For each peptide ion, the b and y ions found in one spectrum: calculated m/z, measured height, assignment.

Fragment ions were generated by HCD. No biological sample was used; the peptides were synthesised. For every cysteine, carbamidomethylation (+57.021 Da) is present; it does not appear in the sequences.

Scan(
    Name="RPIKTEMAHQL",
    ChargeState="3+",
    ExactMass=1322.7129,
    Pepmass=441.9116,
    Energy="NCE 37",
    productMz=[132.102, 254.161, 260.160, 298.698, 367.245, 397.219, 468.257, 495.340, 532.787, 599.297, 725.430, 829.387, 927.508],
    h=[52.0, 65.3, 18.7, 13.3, 100.0, 32.0, 13.3, 76.0, 38.7, 22.7, 13.3, 9.3, 34.7],
    ann=["y1", "b2", "y2", "b5(2+)", "b3", "y3", "y4", "b4", "b9(2+)", "y5", "b6", "y7", "b8"]
)

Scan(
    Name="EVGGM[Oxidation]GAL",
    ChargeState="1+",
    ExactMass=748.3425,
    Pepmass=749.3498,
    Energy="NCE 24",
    productMz=[343.161, 407.196, 464.217, 490.197, 521.239, 547.218, 618.255, 620.307],
    h=[1.2, 17.9, 17.9, 38.1, 77.4, 15.5, 100.0, 3.6],
    ann=["b4", "y4", "y5", "b5", "y6", "b6", "b7", "y7"]
)

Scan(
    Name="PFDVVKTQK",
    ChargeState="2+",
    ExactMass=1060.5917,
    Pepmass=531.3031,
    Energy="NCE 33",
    productMz=[147.113, 245.128, 275.171, 351.729, 360.155, 376.219, 409.243, 458.250, 459.224, 482.777, 504.314, 558.292, 603.382, 686.387, 702.451, 787.435, 817.478, 915.493, 964.546],
    h=[23.0, 36.0, 9.0, 2.0, 79.0, 47.0, 4.0, 2.0, 29.0, 17.0, 46.0, 11.0, 47.0, 2.0, 33.0, 2.0, 100.0, 2.0, 64.0],
    ann=["y1", "b2", "y2", "y6(2+)", "b3", "y3", "y7(2+)", "b8(2+)", "b4", "y8(2+)", "y4", "b5", "y5", "b6", "y6", "b7", "y7", "b8", "y8"]
)

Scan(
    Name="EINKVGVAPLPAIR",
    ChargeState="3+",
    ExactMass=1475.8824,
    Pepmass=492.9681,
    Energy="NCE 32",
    productMz=[175.119, 228.650, 243.140, 288.203, 333.719, 359.240, 456.293, 569.377, 641.362, 666.430, 737.467, 740.430, 811.467, 893.557, 992.625],
    h=[11.0, 16.0, 2.0, 2.0, 6.0, 5.0, 100.0, 11.0, 4.0, 54.0, 6.0, 3.0, 9.0, 3.0, 3.0],
    ann=["y1", "y4(2+)", "b4(2+)", "y2", "y6(2+)", "y3", "y4", "y5", "b6", "y6", "y7", "b7", "b8", "y9", "y10"]
)

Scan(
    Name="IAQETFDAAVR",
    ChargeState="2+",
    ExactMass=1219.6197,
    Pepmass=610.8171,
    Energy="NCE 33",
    productMz=[175.119, 185.128, 274.187, 313.187, 339.682, 345.224, 390.206, 416.262, 442.230, 518.757, 531.289, 543.277, 554.275, 678.357, 779.405, 908.447, 1036.506, 1107.543],
    h=[17.0, 30.0, 9.0, 24.0, 4.0, 16.0, 5.0, 49.0, 7.0, 7.0, 47.0, 2.0, 3.0, 54.0, 93.0, 100.0, 42.0, 33.0],
    ann=["y1", "b2", "y2", "b3", "y6(2+)", "y3", "y7(2+)", "y4", "b4", "y9(2+)", "y5", "b5", "y10(2+)", "y6", "y7", "y8", "y9", "y10"]
)

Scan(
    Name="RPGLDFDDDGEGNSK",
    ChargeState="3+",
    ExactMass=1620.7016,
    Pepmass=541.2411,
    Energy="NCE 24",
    productMz=[147.113, 234.145, 254.161, 270.150, 296.140, 311.183, 343.685, 348.188, 353.654, 401.198, 405.209, 411.167, 424.267, 458.712, 468.681, 516.225, 534.252, 539.294, 542.215, 544.736, 591.273, 609.257, 637.768, 686.362, 694.789, 706.300, 738.305, 801.389, 821.327, 916.416, 936.354, 1031.443, 1083.422, 1088.464],
    h=[5.0, 10.0, 22.0, 7.0, 7.0, 6.0, 10.0, 4.0, 9.0, 42.0, 71.0, 9.0, 30.0, 34.0, 8.0, 33.0, 23.0, 100.0, 7.0, 13.0, 83.0, 8.0, 2.0, 44.0, 1.0, 50.0, 1.0, 34.0, 43.0, 19.0, 21.0, 8.0, 2.0, 7.0],
    ann=["y1", "y2", "b2", "b5(2+)", "y6(2+)", "b3", "b6(2+)", "y3", "y7(2+)", "b7(2+)", "y4", "y8(2+)", "b4", "b8(2+)", "y9(2+)", "b9(2+)", "y5", "b5", "y10(2+)", "b10(2+)", "y6", "b11(2+)", "b12(2+)", "b6", "b13(2+)", "y7", "b14(2+)", "b7", "y8", "b8", "y9", "b9", "y10", "b10"]
)

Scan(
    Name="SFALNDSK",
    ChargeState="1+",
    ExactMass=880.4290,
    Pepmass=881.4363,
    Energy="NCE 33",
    productMz=[147.113, 234.145, 235.108, 306.145, 349.172, 419.229, 463.215, 533.272, 576.299, 647.336, 648.299, 794.404],
    h=[6.0, 39.0, 57.0, 100.0, 29.0, 11.0, 52.0, 2.0, 32.0, 25.0, 8.0, 3.0],
    ann=["y1", "y2", "b2", "b3", "y3", "b4", "y4", "b5", "y5", "y6", "b6", "y7"]
)

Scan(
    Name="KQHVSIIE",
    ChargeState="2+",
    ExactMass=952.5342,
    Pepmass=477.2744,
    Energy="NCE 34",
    productMz=[148.060, 247.148, 257.161, 261.145, 290.664, 347.206, 394.220, 403.748, 493.288, 580.320, 693.404, 697.388, 806.488],
    h=[66.0, 3.0, 8.0, 57.0, 33.0, 31.0, 18.0, 7.0, 22.0, 54.0, 100.0, 1.0, 9.0],
    ann=["y1", "b4(2+)", "b2", "y2", "b5(2+)", "b6(2+)", "b3", "b7(2+)", "b4", "b5", "b6", "y6", "b7"]
)

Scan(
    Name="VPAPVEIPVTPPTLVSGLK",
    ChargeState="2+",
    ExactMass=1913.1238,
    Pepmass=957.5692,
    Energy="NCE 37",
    productMz=[147.113, 197.128, 260.197, 268.166, 317.218, 365.218, 404.250, 456.282, 464.287, 503.319, 593.329, 616.403, 661.408, 706.413, 717.451, 803.466, 814.503, 902.535, 911.556, 1003.582, 1012.604, 1111.672, 1208.725, 1321.809, 1450.852],
    h=[6.0, 83.0, 3.0, 22.0, 6.0, 30.0, 20.0, 1.0, 8.0, 11.0, 32.0, 8.0, 3.0, 20.0, 2.0, 1.0, 12.0, 1.0, 100.0, 4.0, 20.0, 3.0, 59.0, 6.0, 2.0],
    ann=["y1", "b2", "y2", "b3", "y3", "b4", "y4", "y9(2+)", "b5", "y5", "b6", "y6", "y13(2+)", "b7", "y7", "b8", "y8", "b9", "y9", "b10", "y10", "y11", "y12", "y13", "y14"]
)

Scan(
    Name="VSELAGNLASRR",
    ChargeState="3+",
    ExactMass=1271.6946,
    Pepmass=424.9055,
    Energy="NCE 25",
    productMz=[175.119, 187.108, 316.150, 387.222, 422.741, 479.283, 543.804, 587.320],
    h=[1.0, 8.0, 2.0, 9.0, 24.0, 29.0, 58.0, 100.0],
    ann=["y1", "b2", "b3", "y7(2+)", "y8(2+)", "y9(2+)", "y10(2+)", "y11(2+)"]
)

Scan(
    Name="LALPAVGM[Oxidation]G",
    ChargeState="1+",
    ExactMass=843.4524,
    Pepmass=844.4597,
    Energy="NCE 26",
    productMz=[185.128, 280.096, 298.213, 379.165, 395.265, 466.302, 547.254, 565.371, 622.392, 660.339, 769.428],
    h=[2.0, 4.0, 4.0, 9.0, 3.0, 10.0, 100.0, 21.0, 4.0, 18.0, 7.0],
    ann=["b2", "y3", "b3", "y4", "b4", "b5", "y6", "b6", "b7", "y7", "b8"]
)

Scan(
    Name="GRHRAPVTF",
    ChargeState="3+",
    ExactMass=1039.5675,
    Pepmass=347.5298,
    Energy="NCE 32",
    productMz=[166.086, 214.130, 254.149, 267.134, 289.667, 338.194, 351.189, 387.728, 438.252, 507.290, 578.327, 675.380, 774.448],
    h=[100.0, 9.0, 32.0, 15.0, 36.0, 33.0, 4.0, 50.0, 11.0, 5.0, 2.0, 5.0, 2.0],
    ann=["y1", "b2", "b4(2+)", "y2", "b5(2+)", "b6(2+)", "b3", "b7(2+)", "b8(2+)", "b4", "b5", "b6", "b7"]
)

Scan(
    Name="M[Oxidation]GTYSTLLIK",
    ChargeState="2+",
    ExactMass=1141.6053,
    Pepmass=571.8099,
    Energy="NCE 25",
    productMz=[147.113, 205.064, 260.197, 306.112, 373.281, 419.258, 469.175, 469.781, 486.365, 556.207, 587.413, 674.445, 770.339, 837.508, 883.423, 938.556, 995.577],
    h=[32.0, 100.0, 22.0, 32.0, 16.0, 3.0, 4.0, 2.0, 7.0, 2.0, 15.0, 54.0, 3.0, 80.0, 6.0, 31.0, 23.0],
    ann=["y1", "b2", "y2", "b3", "y3", "y7(2+)", "b4", "y8(2+)", "y4", "b5", "y5", "y6", "b7", "y7", "b8", "y8", "y9"]
)

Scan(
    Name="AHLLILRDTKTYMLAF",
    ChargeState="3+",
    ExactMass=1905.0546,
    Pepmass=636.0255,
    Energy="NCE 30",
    productMz=[166.086, 209.103, 237.123, 322.187, 350.207, 409.274, 435.271, 466.787, 481.248, 517.311, 581.359, 631.883, 713.414, 736.403, 778.935, 792.945, 817.541, 835.477, 849.487, 870.995, 932.568, 1033.615],
    h=[63.0, 100.0, 41.0, 47.0, 4.0, 2.0, 12.0, 1.0, 2.0, 2.0, 7.0, 5.0, 5.0, 2.0, 9.0, 8.0, 2.0, 6.0, 19.0, 5.0, 2.0, 3.0],
    ann=["y1", "b2", "y2", "b3", "y3", "b7(2+)", "b4", "b8(2+)", "y4", "b9(2+)", "b10(2+)", "b11(2+)", "b12(2+)", "y12(2+)", "b13(2+)", "y13(2+)", "b7", "b14(2+)", "y14(2+)", "b15(2+)", "b8", "b9"]
)